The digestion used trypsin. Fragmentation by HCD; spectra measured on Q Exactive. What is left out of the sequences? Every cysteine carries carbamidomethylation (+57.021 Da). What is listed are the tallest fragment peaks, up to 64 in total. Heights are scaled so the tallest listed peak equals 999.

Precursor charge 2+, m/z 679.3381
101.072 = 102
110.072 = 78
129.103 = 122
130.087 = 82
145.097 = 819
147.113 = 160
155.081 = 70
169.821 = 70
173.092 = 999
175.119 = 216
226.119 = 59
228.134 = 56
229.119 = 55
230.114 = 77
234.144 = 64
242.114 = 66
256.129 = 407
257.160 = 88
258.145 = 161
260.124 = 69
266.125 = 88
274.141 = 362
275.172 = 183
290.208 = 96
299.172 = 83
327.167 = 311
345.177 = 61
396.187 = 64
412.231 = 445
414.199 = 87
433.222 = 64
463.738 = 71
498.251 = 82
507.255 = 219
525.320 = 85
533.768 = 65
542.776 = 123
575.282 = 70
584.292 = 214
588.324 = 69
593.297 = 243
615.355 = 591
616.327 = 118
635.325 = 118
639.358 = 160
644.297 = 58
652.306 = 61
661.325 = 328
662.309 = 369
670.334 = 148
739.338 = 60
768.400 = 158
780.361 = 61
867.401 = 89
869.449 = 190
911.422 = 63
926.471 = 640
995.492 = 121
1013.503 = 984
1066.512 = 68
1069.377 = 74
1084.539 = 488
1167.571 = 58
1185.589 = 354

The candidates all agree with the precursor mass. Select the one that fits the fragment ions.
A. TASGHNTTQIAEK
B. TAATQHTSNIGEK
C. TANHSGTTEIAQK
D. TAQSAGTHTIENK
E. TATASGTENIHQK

E.

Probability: 99%
Peak labels: 147.11 [y1 +K], 275.17 [y2 +Q], 412.23 [y3 +H], 525.32 [y4 +I], 639.36 [y5 +N], 768.40 [y6 +E], 869.45 [y7 +T], 926.47 [y8 +G], 463.74 [y8²⁺], 1013.50 [y9 +S], 507.26 [y9²⁺], 1084.54 [y10 +A], 542.78 [y10²⁺], 1185.59 [y11 +T], 593.30 [y11²⁺], 173.09 [b2 +TA], 274.14 [b3 +T], 345.18 [b4 +A], 129.10 [y1-H2O], 130.09 [y1-NH3], 257.16 [y2-H2O], 258.15 [y2-NH3], 995.49 [y9-H2O], 498.25 [y9-H2O²⁺], 533.77 [y10-H2O²⁺], 1167.57 [y11-H2O], 584.29 [y11-H2O²⁺], 155.08 [b2-H2O], 256.13 [b3-H2O], 327.17 [b4-H2O], 414.20 [b5-H2O], 145.10 [a2], 670.33 [precursor-H2O²⁺], 228.13 [int(NI)], 242.11 [int(TAS-H2O)], 260.12 [int(TAS)], 266.13 [int(HQ)], 101.07 [Q immonium], 110.07 [H immonium]